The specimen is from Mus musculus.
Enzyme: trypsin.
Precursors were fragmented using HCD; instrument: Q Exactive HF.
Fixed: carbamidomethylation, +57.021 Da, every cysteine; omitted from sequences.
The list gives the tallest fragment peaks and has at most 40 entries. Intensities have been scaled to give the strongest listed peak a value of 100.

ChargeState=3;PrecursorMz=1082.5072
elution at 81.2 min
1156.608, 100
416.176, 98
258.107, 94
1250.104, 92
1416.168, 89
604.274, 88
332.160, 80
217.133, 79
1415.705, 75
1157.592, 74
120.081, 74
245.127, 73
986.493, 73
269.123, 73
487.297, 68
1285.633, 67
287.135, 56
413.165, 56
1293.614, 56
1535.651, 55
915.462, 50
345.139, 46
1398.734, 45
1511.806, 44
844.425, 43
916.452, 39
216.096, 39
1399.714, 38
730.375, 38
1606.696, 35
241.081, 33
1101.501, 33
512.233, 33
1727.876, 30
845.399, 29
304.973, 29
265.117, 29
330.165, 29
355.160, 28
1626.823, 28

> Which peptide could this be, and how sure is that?
#1 ASQEPFSPAEDVMETDLLEGLAANQDRPSK | near certain, 99%

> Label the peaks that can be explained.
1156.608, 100 [y11]
416.176, 98 [b4]
258.107, 94 [internal-QE]
1250.104, 92 [y23++]
1416.168, 89 [unknown]
604.274, 88 [unknown]
332.160, 80 [internal-PFS]
217.133, 79 [internal-PF-CO]
1415.705, 75 [y26++]
1157.592, 74 [unknown]
120.081, 74 [F immonium]
245.127, 73 [internal-PF]
986.493, 73 [y9]
269.123, 73 [b3-H2O]
487.297, 68 [y4]
1285.633, 67 [y12]
287.135, 56 [b3]
413.165, 56 [internal-PAED]
1293.614, 56 [y24++]
1535.651, 55 [unknown]
915.462, 50 [y8]
345.139, 46 [internal-SQE]
1398.734, 45 [y13]
1511.806, 44 [y14]
844.425, 43 [y7]
916.452, 39 [unknown]
216.096, 39 [internal-SQ]
1399.714, 38 [unknown]
730.375, 38 [y6]
1606.696, 35 [unknown]
241.081, 33 [unknown]
1101.501, 33 [unknown]
512.233, 33 [internal-PAEDV]
1727.876, 30 [y16]
845.399, 29 [unknown]
304.973, 29 [unknown]
265.117, 29 [unknown]
330.165, 29 [internal-TDL]
355.160, 28 [internal-QEP]
1626.823, 28 [y15]

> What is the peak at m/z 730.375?
m/z 730.375, ion y6, the last 6 residues (QDRPSK), charge 1+.

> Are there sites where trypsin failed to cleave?
No.

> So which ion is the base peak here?
The m/z 1156.608 peak is y11, meaning the last 11 residues (GLAANQDRPSK), charge 1+.